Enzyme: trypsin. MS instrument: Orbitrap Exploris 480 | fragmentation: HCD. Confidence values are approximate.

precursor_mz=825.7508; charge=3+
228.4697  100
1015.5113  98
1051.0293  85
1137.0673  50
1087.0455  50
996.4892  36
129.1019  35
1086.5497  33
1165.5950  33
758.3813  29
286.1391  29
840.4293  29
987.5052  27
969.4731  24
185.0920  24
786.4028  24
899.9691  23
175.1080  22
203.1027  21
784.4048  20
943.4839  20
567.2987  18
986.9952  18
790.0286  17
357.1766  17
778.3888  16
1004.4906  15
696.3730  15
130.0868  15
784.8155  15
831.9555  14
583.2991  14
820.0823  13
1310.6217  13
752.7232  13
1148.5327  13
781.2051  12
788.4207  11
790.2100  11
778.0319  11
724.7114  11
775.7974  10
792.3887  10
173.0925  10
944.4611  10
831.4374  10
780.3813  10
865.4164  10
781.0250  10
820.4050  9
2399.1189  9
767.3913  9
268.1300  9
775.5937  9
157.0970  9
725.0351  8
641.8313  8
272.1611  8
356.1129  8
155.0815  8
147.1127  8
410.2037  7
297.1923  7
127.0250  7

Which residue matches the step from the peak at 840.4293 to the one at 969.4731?
Observed 129.0438, residue mass 129.0426, matched to glutamate (E).

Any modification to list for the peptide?
No, none to report.

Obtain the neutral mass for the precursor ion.
Neutral mass = 3 × (m/z − 1.00728) = 2474.231 Da.

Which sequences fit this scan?
TTTAAGSSHSRPGVPVEGSPGRNPGV
Probability: 99%
Other contenders: nothing close

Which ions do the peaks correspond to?
int PG at 155.08, y(2)-H2O at 157.10, int TA at 173.09, y(2) at 175.11, b(2)-H2O at 185.09, b(2) at 203.10, y(3) at 272.16, b(3)-H2O at 286.14, b(4)-H2O at 357.18, y(12)++ at 583.30, y(7) at 696.37, y(24)+++ at 758.38, prec-NH3+++ at 820.08, y(17)++ at 831.44, y(9) at 840.43, y(18)++ at 899.97, y(19)++ at 943.48, y(10) at 969.47, y(20)++ at 987.00, y(20)++ M+1 at 987.51, y(21)++ at 1015.51, y(22)++ at 1051.03, y(23)++ at 1086.55, y(23)++ M+1 at 1087.05, y(24)++ at 1137.07, y(12) at 1165.60